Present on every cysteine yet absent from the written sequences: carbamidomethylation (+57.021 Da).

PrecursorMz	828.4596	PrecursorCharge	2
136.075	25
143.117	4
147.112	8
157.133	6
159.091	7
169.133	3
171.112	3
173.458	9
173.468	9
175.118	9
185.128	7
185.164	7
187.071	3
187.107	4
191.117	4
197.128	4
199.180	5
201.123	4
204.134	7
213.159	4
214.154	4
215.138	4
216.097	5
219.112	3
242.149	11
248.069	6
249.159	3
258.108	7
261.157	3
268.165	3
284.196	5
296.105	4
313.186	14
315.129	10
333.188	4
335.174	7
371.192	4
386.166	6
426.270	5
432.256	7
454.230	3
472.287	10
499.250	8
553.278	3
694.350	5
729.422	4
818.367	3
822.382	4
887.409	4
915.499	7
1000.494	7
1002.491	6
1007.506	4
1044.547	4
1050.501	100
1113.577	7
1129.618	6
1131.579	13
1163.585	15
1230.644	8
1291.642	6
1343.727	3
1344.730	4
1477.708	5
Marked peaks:
* 157.13 = a2
* 159.09 = W immonium
* 175.12 = y1
* 185.13 = b2
* 313.19 = b3
* 426.27 = b4
* 472.29 = y4
* 729.42 = y7
* 915.50 = y8
* 1044.55 = y9
* 1131.58 = y10
* 1230.64 = y11
* 1343.73 = y12
* 1344.73 = y12 13C
Assignment: IAQIVSEWTGVPVTR (0.99)
Molecular formula: C75H122N20O22 | Theoretical neutral mass: 1654.9043 Da | Error: +0.2 ppm | Matched intensity: 21% | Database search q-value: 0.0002 | Residues the ladder does not order: I1-A2, T9-V11, P12-T14

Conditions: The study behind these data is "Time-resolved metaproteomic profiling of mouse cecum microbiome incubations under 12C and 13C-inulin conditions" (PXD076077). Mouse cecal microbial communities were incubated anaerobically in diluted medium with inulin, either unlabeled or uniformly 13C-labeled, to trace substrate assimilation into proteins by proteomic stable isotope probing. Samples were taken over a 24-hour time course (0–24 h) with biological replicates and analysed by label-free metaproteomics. The proteins were cleaved with trypsin. Spectra were acquired by HCD fragmentation; the instrument was Orbitrap Fusion.